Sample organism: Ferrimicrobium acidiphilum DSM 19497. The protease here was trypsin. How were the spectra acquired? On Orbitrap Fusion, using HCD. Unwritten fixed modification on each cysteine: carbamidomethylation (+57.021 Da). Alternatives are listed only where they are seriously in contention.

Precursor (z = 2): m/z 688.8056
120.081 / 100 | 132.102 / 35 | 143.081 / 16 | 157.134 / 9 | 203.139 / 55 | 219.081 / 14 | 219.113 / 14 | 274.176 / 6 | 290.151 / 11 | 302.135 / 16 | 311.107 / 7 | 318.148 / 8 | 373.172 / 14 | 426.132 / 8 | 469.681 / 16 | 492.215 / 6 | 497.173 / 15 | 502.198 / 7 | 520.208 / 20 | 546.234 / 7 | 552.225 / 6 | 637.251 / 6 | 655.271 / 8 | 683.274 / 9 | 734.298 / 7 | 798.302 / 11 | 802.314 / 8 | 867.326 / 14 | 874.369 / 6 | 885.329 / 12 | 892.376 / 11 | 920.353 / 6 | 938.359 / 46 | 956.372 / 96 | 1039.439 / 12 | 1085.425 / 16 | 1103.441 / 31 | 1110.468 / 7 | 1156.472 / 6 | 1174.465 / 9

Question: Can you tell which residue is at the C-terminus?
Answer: Residue: leucine or isoleucine (L/I).

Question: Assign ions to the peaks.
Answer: {"y1 +L": 132.102, "y2 +A": 203.139, "y3 +A": 274.176, "b3 +SDV": 302.135, "b4 +A": 373.172, "b5 +M[Oxidation]": 520.208, "b6 +Y": 683.274, "b7 +D": 798.302, "b8 +S": 885.329, "b9 +A": 956.372, "b10 +F": 1103.441, "b11 +A": 1174.465, "b5-H2O": 502.198, "b7-CH4SO": 734.298, "b8-H2O": 867.326, "b9-CH4SO": 892.376, "b9-H2O": 938.359, "b10-CH4SO": 1039.439, "b10-H2O": 1085.425, "b11-CH4SO": 1110.468, "b11-H2O": 1156.472, "a5": 492.215, "AA internal": 143.081, "AM[Oxidation] internal": 219.081, "AF internal": 219.113, "AFA internal": 290.151, "M[Oxidation]Y internal": 311.107, "VAM[Oxidation] internal": 318.148, "M[Oxidation]YD internal": 426.132, "AM[Oxidation]YD internal": 497.173, "imm F": 120.081}

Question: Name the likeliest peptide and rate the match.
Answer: SDVAM[Oxidation]YDSAFAAL (99%)

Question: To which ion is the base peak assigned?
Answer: The peak at m/z 120.081 is imm F: the immonium ion of phenylalanine.